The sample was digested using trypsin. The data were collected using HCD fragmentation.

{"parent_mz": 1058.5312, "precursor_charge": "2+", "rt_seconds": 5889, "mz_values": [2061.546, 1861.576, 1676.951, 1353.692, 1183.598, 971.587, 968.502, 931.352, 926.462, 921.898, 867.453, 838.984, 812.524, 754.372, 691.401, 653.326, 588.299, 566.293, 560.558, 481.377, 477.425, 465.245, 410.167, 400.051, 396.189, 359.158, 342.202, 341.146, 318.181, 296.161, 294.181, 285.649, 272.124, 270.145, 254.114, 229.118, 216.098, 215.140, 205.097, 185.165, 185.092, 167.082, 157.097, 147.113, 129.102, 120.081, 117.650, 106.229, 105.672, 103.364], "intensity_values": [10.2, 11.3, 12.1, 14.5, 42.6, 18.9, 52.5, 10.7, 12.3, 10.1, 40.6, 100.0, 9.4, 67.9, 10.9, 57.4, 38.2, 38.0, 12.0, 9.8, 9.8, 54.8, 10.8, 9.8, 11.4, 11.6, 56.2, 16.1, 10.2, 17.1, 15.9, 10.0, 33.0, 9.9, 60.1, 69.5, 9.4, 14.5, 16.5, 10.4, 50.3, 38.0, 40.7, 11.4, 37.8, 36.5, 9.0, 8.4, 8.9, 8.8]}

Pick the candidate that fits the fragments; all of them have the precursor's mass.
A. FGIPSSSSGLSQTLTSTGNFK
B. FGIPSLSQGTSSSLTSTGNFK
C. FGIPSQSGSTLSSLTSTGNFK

A (FGIPSSSSGLSQTLTSTGNFK). The counts of b and y ions that match are 12 for A, 9 for B and 9 for C.

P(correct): 99%
Peak labels:
Imm-F 120.081
y1-H2O 129.102
y1 147.113
b2 205.097
int(PSS-H2O) 254.114
int(PSS) 272.124
y2 294.181
b3 318.181
int(PSSS) 359.158
y4 465.245
y5 566.293
y6 653.326
y7 754.372
y8 867.453
y9 968.502
y11 1183.598
y13 1353.692